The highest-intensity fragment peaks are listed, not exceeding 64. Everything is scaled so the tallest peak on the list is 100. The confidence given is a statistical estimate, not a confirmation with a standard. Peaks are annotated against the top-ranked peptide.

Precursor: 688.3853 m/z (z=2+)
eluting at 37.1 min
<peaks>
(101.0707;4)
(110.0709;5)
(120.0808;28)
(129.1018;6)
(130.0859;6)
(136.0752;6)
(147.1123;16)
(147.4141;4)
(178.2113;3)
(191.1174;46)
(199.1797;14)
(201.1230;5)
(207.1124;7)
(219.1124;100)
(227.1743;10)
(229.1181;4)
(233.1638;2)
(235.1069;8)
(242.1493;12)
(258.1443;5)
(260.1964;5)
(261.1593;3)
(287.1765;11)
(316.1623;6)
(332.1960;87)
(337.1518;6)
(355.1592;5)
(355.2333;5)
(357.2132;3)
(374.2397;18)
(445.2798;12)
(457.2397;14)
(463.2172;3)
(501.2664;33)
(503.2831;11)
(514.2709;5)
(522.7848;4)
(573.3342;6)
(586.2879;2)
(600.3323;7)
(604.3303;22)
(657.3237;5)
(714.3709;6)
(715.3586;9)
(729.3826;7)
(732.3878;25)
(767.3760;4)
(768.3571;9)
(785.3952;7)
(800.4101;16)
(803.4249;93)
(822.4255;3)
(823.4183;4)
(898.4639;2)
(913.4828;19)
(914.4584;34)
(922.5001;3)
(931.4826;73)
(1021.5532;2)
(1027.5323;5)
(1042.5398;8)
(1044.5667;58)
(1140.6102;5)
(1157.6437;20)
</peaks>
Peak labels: 147.1123 y1; 260.1964 y2; 374.2397 y3; 503.2831 y4; 604.3303 y5; 732.3878 y6; 803.4249 y7; 931.4826 y8; 1044.5667 y9; 522.7848 y9^2; 1157.6437 y10; 219.1124 b2; 332.1960 b3; 445.2798 b4; 573.3342 b5; 129.1018 y1-H2O; 130.0859 y1-NH3; 357.2132 y3-NH3; 714.3709 y6-H2O; 715.3586 y6-NH3; 914.4584 y8-NH3; 457.2397 y8-H2O^2; 1027.5323 y9-NH3; 514.2709 y9-NH3^2; 191.1174 a2; 199.1797 internal LL-CO; 227.1743 internal LL; 233.1638 internal FL-CO; 242.1493 internal LQ; 261.1593 internal FL; 355.2333 internal LLQ; 101.0707 Q immonium; 120.0808 F immonium
Match: AFLLQAQTENIK
Chance of being right: 0.99
Mods: none | Molecular formula: C62H102N16O19 | Calculated monoisotopic mass: 1374.7507 Da | Error: +3.9 ppm | Share of listed intensity explained: 78% | Measured neutral mass: 1374.756 Da

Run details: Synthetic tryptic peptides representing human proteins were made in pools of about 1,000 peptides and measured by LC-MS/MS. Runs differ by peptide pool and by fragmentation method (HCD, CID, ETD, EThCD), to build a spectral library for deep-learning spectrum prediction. Experimental condition: run type: standard; material: synthetic tryptic peptide pool. How were the spectra acquired? On Orbitrap Fusion ETD, using HCD. Source: synthetic peptides.